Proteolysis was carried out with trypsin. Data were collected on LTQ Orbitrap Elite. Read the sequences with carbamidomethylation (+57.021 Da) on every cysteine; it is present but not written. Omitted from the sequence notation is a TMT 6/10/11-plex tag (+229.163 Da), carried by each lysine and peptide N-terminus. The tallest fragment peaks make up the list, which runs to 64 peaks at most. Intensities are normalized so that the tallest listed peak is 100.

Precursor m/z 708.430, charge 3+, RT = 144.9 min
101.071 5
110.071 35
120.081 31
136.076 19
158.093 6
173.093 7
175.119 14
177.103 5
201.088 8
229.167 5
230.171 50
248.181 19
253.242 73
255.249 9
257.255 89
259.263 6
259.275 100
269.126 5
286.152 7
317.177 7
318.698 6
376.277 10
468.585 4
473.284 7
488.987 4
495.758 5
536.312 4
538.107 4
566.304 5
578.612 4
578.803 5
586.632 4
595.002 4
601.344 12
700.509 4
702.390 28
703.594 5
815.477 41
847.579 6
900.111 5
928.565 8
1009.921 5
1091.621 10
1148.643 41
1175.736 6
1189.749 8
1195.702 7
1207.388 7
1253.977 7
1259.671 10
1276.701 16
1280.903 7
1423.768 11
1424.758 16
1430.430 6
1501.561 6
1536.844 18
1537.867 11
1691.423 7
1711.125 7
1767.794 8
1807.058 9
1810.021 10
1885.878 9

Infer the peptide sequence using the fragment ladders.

The 3+ precursor at m/z 708.430 corresponds to a neutral mass of 2122.268 Da.

y ladder (C-terminus first), start = water + proton (19.018):
y1 175.119: +156.101 = R
y 473.284: +298.165 = residues not identified by this step
y 601.344: +128.060 = Q
y 702.390: +101.046 = T
y 815.477: +113.087 = L/I
y 928.565: +113.088 = L/I
y 1091.621: +163.056 = Y
y 1148.643: +57.022 = G
y 1276.701: +128.058 = Q
y 1423.768: +147.067 = F
y 1536.844: +113.076 = L/I
Step from the last y ion to MH+: 586.43 = K(+229.16) with the terminal +229.16

b-ion series, N-terminus onward, starting at 1.007 (a proton):
b2 700.509: +699.502 = possibly K(+229.16) + L/I, after taking off the terminal +229.16 (order not shown)
b3 847.579: +147.070 = F

Putting the steps together: KLFQGYLLTQ[298.165]R. This is not a full sequence. L = Leu or Ile.

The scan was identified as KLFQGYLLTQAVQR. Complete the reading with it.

Gap 298.165 -> AVQ (298.164)
Whole peptide: calculated 2122.267 Da, measured 2122.268.

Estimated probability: 99%
Annotated peaks: Imm-Q at 101.071; Imm-F at 120.081; Imm-Y at 136.076; y1-NH3 at 158.093; y1 at 175.119; tag ion at 230.171; y2-NH3 at 286.152; y4 at 473.284; y5 at 601.344; b2 at 700.509; y6 at 702.390; y7 at 815.477; b3 at 847.579; y8 at 928.565; y9 at 1091.621; y10 at 1148.643; y11-NH3 at 1259.671; y11 at 1276.701; y12 at 1423.768; y13 at 1536.844